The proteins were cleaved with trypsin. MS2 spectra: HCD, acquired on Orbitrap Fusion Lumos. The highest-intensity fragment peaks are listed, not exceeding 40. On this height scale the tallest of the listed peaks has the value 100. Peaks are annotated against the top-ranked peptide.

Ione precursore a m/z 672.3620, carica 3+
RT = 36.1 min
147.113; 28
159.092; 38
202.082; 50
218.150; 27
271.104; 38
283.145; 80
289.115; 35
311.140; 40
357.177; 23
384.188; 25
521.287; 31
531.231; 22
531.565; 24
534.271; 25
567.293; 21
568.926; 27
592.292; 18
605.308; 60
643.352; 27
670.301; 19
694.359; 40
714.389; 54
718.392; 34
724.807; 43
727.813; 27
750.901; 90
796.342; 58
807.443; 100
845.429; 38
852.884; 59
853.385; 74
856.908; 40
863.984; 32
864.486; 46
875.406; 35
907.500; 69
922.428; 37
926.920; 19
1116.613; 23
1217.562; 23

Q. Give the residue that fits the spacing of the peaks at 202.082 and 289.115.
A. gap=87.033; residue=serine (S); residue mass=87.032

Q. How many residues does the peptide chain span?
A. 18 residues in total.

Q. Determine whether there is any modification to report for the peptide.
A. The answer is no.

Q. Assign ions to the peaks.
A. 147.113: y1, 534.271: y4, 605.308: y5, 718.392: y6, 694.359: y12++, 750.901: y13++, 807.443: y14++, 863.984: y15++, 907.500: y16++, 202.082: b2, 289.115: b3, 521.287: b9++, 271.104: b3-H2O, 384.188: b4-H2O, 864.486: y15++ M+1

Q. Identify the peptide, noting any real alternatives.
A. SNSLLLQREANALAMQQK
Confidence: 99%
Likely co-fragmented peptide: RTATVGGAMMGSTHIYDMSTVMSRK (4+), giving 643.352: b7, 714.389: b8, 845.429: b9, 1217.562: y10